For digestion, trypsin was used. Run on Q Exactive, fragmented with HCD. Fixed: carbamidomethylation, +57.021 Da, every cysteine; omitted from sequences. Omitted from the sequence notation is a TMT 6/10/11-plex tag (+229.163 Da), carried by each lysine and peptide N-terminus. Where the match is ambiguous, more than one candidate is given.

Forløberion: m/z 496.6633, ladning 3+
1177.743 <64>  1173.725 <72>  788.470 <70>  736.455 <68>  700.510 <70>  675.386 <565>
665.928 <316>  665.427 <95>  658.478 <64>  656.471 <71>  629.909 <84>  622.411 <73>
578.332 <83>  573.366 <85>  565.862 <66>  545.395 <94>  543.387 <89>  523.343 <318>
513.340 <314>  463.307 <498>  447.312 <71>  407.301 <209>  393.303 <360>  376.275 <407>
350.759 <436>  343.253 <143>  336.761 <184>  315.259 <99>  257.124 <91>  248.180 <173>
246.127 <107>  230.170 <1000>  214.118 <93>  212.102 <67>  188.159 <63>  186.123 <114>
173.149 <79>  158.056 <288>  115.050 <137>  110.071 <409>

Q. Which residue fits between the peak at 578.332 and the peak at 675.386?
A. The gap amounts to 97.054; the matching residue is proline (P) at residue mass 97.053.

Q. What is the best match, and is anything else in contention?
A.
1) LKIPDSK, probability 0.99

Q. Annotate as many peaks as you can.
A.
| m/z | ion |
|---|---|
| 230.170 | whole tag |
| 315.259 | a1+ |
| 343.253 | b1+ |
| 350.759 | b2++ |
| 376.275 | y1+ |
| 407.301 | b3++ |
| 447.312 | b4-NH3++ |
| 463.307 | y2+ |
| 513.340 | b5++ |
| 573.366 | y6++ |
| 578.332 | y3+ |
| 675.386 | y4+ |
| 700.510 | b2+ |
| 788.470 | y5+ |

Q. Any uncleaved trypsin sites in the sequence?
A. Cleavage did not occur after K2; the total is 1.

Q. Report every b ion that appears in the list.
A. b1, b2, b3 and b5.

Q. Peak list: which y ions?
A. y1, y2, y3, y4, y5 and y6.